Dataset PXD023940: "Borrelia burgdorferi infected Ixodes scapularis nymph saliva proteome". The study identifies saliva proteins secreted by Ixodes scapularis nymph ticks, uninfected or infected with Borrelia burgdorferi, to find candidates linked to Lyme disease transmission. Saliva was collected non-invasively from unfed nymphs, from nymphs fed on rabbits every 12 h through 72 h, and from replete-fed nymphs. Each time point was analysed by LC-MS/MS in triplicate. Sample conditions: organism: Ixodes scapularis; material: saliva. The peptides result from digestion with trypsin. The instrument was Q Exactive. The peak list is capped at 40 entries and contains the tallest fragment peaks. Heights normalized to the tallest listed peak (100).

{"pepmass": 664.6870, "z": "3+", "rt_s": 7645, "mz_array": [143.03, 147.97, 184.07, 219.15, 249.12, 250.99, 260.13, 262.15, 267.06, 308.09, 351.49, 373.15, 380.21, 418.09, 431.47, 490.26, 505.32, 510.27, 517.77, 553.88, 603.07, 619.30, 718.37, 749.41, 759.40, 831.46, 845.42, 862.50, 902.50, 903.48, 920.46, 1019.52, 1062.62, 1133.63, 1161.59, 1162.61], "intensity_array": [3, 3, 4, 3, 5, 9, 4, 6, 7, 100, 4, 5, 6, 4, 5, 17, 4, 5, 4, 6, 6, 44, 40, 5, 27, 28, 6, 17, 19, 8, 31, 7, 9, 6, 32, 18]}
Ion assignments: y2 262.15, y4 490.26, y5 619.30, y6 718.37, y7 831.46, y8 902.50, b8 920.46, b9 1019.52, b9(2+) 510.27, b11 1161.59
Match: KGFPVFDEVAALVEEVSR
Estimated confidence: highly likely
Modifications: none | Elemental formula: C91H142N22O28 | Theoretical neutral mass: 1991.0364 Da | Error: +1.4 ppm | Neutral mass: 1991.039 Da | Order not fixed by the main ion series: K1-E8, E15-V16, S17-R18